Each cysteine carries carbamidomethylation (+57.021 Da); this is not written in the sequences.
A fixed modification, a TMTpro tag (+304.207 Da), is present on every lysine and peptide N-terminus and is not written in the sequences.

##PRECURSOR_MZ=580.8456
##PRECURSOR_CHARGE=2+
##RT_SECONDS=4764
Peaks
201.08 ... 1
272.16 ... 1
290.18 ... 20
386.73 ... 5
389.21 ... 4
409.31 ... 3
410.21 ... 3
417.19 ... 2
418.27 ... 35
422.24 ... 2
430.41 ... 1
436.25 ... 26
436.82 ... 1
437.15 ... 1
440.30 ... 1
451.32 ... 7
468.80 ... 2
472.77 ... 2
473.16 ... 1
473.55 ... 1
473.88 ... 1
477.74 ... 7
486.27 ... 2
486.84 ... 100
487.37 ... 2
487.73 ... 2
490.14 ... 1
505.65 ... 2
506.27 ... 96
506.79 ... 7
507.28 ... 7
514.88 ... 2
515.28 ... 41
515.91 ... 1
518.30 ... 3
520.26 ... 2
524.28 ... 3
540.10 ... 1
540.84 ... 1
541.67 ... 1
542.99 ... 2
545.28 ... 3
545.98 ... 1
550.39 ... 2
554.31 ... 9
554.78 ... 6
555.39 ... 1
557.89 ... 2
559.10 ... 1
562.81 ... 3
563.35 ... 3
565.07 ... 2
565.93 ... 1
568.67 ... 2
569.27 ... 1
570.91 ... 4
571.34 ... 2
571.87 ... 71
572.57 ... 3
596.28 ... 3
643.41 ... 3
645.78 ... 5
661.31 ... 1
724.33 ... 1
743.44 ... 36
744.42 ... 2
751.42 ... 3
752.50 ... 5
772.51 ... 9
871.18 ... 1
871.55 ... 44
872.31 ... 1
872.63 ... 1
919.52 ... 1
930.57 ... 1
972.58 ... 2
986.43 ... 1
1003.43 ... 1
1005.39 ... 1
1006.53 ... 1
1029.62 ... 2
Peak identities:
571.87  parent-H2O^2
871.55  b5
515.28  b2
743.44  y7
418.27  b1
290.18  y3
772.51  b4
389.21  y4
643.41  b3
518.30  y5
487.37  a2
Possible peptides:
- IPQEVTGL (near certain)
PTMs: only the fixed ones | Elemental formula: C46[13C]7H90N10[15N]2O16 | Precursor mass error: -0.6 ppm | Share of listed intensity explained: 41% | Backbone bonds with an ion: 5 of 7 | Protein's organism: Streptomyces formicae | Peptide ends: one end was not made by the enzyme | Residues whose order the peaks leave open: T6-L8

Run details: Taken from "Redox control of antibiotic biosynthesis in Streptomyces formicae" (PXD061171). Species: Streptomyces formicae. The digest was prepared with trypsin. Run on Orbitrap Eclipse, fragmented with CID. Fragments were measured at unit resolution, so match them within 0.5 m/z.